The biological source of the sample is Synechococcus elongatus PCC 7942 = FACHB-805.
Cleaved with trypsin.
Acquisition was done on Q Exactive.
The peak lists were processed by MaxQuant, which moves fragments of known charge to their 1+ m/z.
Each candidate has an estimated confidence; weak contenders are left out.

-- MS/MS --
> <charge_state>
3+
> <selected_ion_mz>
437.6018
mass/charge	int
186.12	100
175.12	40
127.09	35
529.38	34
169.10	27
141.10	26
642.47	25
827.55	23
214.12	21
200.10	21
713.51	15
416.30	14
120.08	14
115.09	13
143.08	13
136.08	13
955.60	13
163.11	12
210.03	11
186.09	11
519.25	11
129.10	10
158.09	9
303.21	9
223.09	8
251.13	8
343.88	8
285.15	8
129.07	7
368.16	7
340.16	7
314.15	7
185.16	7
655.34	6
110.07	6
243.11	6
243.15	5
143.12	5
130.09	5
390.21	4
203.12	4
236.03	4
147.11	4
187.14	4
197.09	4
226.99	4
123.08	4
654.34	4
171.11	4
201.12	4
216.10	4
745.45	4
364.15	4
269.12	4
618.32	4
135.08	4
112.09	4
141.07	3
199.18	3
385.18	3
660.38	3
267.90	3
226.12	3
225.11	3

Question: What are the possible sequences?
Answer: NVAAGANAILLKR (0.99)

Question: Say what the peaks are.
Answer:
| m/z | ion |
|---|---|
| 175.12 | y1 |
| 303.21 | y2 |
| 416.30 | y3 |
| 529.38 | y4 |
| 642.47 | y5 |
| 713.51 | y6 |
| 827.55 | y7 |
| 955.60 | y9 |
| 214.12 | b2 |
| 285.15 | b3 |
| 158.09 | y1-NH3 |
| 197.09 | b2-NH3 |
| 186.12 | a2 |
| 115.09 | AA-CO internal |
| 129.07 | AG internal |
| 143.08 | AA internal |
| 143.12 | VA-CO internal |
| 171.11 | VA internal |
| 186.09 | AN internal |
| 200.10 | AAG internal |
| 243.11 | GAN internal |
| 314.15 | AGAN internal |
| 112.09 | imm R-NH3 |

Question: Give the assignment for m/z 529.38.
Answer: m/z 529.38 is identified as y4, representing the last 4 residues (LLKR), charge 1+.

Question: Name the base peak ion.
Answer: The peak at m/z 186.12 is a2: the first 2 residues (NV), charge 1+, minus CO.

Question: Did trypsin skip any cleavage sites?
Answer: The count is 1, after K12.